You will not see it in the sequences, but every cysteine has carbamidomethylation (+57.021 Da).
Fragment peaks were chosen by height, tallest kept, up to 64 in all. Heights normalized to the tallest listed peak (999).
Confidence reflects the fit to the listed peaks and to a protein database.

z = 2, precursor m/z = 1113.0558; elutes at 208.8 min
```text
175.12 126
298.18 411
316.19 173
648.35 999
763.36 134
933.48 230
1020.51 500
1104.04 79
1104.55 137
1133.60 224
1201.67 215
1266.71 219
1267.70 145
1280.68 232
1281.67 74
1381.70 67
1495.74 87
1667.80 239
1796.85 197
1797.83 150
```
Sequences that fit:
* TTLIEGDNTFLSGLDPAYAAR (secure, 99%)
Explained intensity: 83%; Bonds covered: 12 of 20; Species: Pseudomonas putida
Labelled peaks:
m/z 175.12: y1
m/z 298.18: b3-H2O
m/z 316.19: b3
m/z 648.35: y6
m/z 763.36: y7
m/z 933.48: y9
m/z 1020.51: y10
m/z 1104.04: p-H2O^2
m/z 1104.55: p-NH3^2
m/z 1133.60: y11
m/z 1280.68: y12
m/z 1381.70: y13
m/z 1495.74: y14
m/z 1667.80: y16
m/z 1796.85: y17

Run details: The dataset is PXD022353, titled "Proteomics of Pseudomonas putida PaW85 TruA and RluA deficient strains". Sample: Pseudomonas putida KT2440. Conditions of this sample: strain: PaW85 (KT2440 isogenic); material: whole cells; genotype: wild type; medium: M9 glucose + casamino acids; time: mid-log phase. Protein digestion was performed with trypsin. Which instrument? LTQ Orbitrap XL.